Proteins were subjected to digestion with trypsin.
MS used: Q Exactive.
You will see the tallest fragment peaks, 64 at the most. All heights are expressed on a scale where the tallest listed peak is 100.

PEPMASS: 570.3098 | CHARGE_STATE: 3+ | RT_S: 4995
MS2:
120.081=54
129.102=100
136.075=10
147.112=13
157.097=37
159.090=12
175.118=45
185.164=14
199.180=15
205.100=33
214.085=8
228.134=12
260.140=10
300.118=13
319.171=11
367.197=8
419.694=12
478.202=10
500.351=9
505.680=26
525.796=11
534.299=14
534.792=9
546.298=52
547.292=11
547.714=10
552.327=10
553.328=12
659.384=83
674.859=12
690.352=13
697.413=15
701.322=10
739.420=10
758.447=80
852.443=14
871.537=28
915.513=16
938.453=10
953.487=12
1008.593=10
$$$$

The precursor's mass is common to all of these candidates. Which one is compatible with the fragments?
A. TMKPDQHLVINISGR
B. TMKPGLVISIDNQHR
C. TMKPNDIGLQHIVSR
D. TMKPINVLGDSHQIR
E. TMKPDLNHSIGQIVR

Option A: TMKPDQHLVINISGR. Totals of matched b and y ions: 10 for A, 2 for B, 3 for C, 3 for D and 2 for E.

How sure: 99%
Fragment ions: y6 = 659.384; y7 = 758.447; y5 = 546.298; y1 = 175.118; a2 = 205.100; y8 = 871.537; int PDQHLV = 690.352; y12^2 = 674.859; b7^2 = 419.694; int IN = 228.134; y3 = 319.171; int MK = 260.140; y9 = 1008.593; b6 = 701.322; int PDQH = 478.202